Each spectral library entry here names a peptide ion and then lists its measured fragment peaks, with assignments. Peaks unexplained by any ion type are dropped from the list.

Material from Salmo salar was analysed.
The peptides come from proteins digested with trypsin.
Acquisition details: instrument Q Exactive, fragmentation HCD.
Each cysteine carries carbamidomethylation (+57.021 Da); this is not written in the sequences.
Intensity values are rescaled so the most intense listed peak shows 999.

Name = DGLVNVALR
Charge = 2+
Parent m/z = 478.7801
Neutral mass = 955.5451
mz,rel. int.,Annotation
145.061,81,a2
158.092,53,y1-17
173.056,173,b2
175.119,296,y1
185.129,35,int. AL
185.165,121,int. LV-28
186.124,42,int. VN-28
213.160,35,int. LV
214.118,133,int. VN
258.145,290,a3
271.177,66,y2-17
285.157,73,int. NVA
286.140,583,b3
288.203,109,y2
313.187,63,int. VNV
342.214,89,y3-17
359.240,325,y3
385.207,31,b4
458.308,215,y4
555.324,104,y5-17
572.351,999,y5
654.389,37,y6-17
671.419,822,y6
784.506,33,y7
END
Chance of being right: 0.99

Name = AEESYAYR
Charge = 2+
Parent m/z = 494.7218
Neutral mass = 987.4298
mz,rel. int.,Annotation
102.055,339,imm(E)
136.076,312,imm(Y)
158.092,70,y1-17
173.092,999,a2
175.119,287,y1
189.087,25,int. ES-28
199.071,55,int. ES-18
201.087,576,b2
207.113,40,int. YA-28
217.082,46,int. ES
223.108,59,int. SY-28
231.097,25,int. EE-28
235.108,47,int. YA
241.082,52,int. EE-18
251.102,34,int. SY
259.093,31,int. EE
321.156,109,y2-17
322.140,34,int. SYA
338.183,166,y2
380.143,24,int. ESY
392.195,35,y3-17
409.220,246,y3
572.283,195,y4
641.308,30,y5-18
659.314,419,y5
770.346,140,y6-18
788.357,576,y6
899.383,56,y7-18
917.395,28,y7
END
Chance of being right: 0.99

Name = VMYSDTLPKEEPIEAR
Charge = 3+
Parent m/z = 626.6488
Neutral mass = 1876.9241
mz,rel. int.,Annotation
104.053,127,imm(M)
136.076,459,imm(Y)
175.119,151,y1
187.144,106,int. TL-28
203.121,999,a2
215.139,104,int. TL
223.108,51,int. YS-28
226.154,159,int. PK
231.116,229,b2
246.156,356,y2
251.102,82,int. YS
286.103,103,int. SDT-18
304.113,181,int. SDT
366.129,46,int. YSD
467.176,97,int. YSDT
484.238,68,int. PKEE
486.260,50,y8^2
534.789,263,y9^2
585.334,246,y5
641.849,99,y11^2
699.372,42,y12^2
714.373,101,y6
742.877,54,y13^2
743.380,82,b13-18^2
815.412,44,y14-18^2
824.414,328,y14^2
843.419,138,y7
889.922,102,y15^2
971.510,53,y8
1068.567,757,y9
END
Chance of being right: 0.99

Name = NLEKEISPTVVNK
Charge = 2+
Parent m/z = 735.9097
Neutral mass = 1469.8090
mz,rel. int.,Annotation
102.055,224,imm(E)
129.102,999,y1-18
130.086,171,y1-17
147.113,281,y1
183.112,124,int. IS-18
200.139,822,a2
201.123,73,int. IS
211.107,146,b2-17
214.118,67,int. VN
228.134,609,b2
240.134,381,int. EK-18
243.144,70,y2-18
244.129,128,y2-17
258.145,143,int. EK
261.155,603,y2
343.199,78,y3-17
357.176,229,b3
360.224,282,y3
385.206,64,int. SPTV
468.244,62,b4-17
557.823,66,y10^2
597.289,62,b5-17
613.344,76,y11-18^2
614.311,175,b5
657.393,232,y6
727.399,203,b6
744.426,258,y7
814.421,109,b7
857.505,157,y8
986.556,210,y9
994.512,82,b9-18
1012.518,74,b9
1114.636,150,y10
END
Chance of being right: 0.99

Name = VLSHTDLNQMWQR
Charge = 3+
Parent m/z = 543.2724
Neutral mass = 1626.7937
mz,rel. int.,Annotation
101.071,263,imm(Q)
104.053,362,imm(M)
110.072,297,imm(H)
158.092,71,y1-17
159.092,299,imm(W)
175.119,623,y1
185.164,380,a2
201.123,128,int. LS
213.160,80,b2
217.082,180,int. TD
225.098,254,int. SH
236.619,69,y3-17^2
286.150,115,y2-17
303.177,261,y2
326.145,59,int. SHT
441.171,110,int. SHTD
472.230,87,y3-17
489.256,999,y3
620.297,477,y4
653.321,171,b6
731.329,119,y5-17
748.352,163,y5
766.403,146,b7
862.404,59,y6
880.449,84,b8
1008.499,66,b9
END
Chance of being right: 0.99

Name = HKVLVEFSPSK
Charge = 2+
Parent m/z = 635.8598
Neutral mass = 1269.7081
mz,rel. int.,Annotation
110.072,999,imm(H)
120.081,134,imm(F)
129.102,830,y1-18
130.087,104,y1-17
147.113,301,y1
234.144,134,y2
248.150,214,b2-18
266.161,295,b2
313.187,75,y3-18
331.197,422,y3
347.217,134,b3-18
365.231,112,b3
418.231,124,y4
478.316,46,b4
565.302,80,y5
567.335,52,y10^2
694.343,62,y6
793.414,81,y7
906.486,123,y8
940.527,57,b8
1005.557,323,y9
1133.663,60,y10
END
Chance of being right: 0.99